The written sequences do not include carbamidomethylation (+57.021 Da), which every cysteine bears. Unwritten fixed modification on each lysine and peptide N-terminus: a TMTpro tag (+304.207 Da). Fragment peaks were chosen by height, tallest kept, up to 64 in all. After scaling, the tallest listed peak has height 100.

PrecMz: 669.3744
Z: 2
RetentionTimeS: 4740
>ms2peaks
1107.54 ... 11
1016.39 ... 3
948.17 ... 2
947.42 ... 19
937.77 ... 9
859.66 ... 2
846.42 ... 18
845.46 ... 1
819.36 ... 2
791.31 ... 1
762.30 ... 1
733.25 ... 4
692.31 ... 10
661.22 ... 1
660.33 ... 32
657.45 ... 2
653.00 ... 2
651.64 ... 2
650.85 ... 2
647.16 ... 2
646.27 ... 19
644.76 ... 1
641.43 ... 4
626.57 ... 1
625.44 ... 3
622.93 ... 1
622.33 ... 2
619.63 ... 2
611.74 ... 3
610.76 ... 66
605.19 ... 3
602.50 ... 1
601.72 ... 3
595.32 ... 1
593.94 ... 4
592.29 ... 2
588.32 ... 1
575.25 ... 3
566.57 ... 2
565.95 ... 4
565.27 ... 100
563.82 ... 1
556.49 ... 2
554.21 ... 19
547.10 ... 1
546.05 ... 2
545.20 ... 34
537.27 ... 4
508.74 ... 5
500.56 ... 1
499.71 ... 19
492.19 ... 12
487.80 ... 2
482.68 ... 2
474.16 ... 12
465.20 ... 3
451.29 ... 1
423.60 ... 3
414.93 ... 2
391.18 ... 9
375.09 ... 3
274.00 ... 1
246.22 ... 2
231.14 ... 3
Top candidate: NQVSLTCLV (confidence 0.99)
PTMs: only the fixed ones
Formula: C51[13C]7H101N13[15N]2O18S
Calculated mass: 1336.7345 Da
Explained intensity: 31%
Measured neutral mass: 1336.734 Da
Order taken from the database: N1-V3, L8-V9
Peaks accounted for: y2 231.14 | a1 or y3 391.18 | y4-H2O 474.16 | y4 492.19 | y5 605.19 | b3 646.27 | b3 13C 647.16 | precursor-H2O(2+) 660.33 | y6 692.31 | b4 733.25 | b5 846.42 | b6 947.42 | b7 1107.54

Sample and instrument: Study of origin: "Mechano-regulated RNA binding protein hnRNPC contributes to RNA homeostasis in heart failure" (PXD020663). Species sampled: Homo sapiens. Peptides were generated by digestion with trypsin. The measurements used Orbitrap Fusion Lumos as the mass spectrometer and CID for fragmentation. Fragment tolerance: 0.5 m/z.